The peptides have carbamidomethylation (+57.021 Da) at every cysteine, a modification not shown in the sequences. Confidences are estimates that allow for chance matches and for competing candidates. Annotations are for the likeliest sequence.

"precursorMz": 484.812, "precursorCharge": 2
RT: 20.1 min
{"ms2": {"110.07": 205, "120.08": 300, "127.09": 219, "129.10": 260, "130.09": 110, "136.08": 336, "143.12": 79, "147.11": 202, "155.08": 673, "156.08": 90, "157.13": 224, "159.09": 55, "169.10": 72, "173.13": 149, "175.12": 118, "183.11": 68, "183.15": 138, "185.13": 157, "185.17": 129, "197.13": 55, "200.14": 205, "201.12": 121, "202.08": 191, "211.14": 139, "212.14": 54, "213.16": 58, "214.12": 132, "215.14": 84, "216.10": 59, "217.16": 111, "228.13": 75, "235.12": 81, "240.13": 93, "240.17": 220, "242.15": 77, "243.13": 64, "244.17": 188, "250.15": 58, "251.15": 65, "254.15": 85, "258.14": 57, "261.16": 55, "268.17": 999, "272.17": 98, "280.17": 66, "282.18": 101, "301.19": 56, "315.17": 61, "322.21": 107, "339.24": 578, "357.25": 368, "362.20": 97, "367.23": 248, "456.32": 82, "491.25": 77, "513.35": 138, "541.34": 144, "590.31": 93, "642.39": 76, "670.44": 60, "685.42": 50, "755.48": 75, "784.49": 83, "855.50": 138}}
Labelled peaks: 129.10: y1-H2O, 130.09: y1-NH3, 147.11: y1, 157.13: a2, 185.13: b2, 339.24: y3-H2O, 357.25: y3, 456.32: y4, 784.49: y7
Peptide candidates:
1. IANTIVPLK: highly likely, 85%
Modified residues: none; Chemical formula: C45H81N11O12; Monoisotopic mass: 967.6066 Da; Source protein: Elongation factor 1-gamma 1 (CAM1, P29547); Position in protein: 111-119; Termini: one end was not made by the enzyme; Residues the ladder does not order: I1-A2, N3-I5, P7-L8

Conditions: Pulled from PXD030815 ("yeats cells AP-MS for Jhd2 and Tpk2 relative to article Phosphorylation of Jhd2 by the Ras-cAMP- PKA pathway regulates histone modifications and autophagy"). This sample is of Saccharomyces cerevisiae origin. Recorded for this sample: material: affinity-purified protein complexes from cell lysate; medium: YPD rich medium; time: grown to OD600 1.0; extract: anti-FLAG or IgG bead affinity purification, on-bead trypsin digest. Enzyme: trypsin. Fragment spectra were generated by HCD and measured on Q Exactive HF.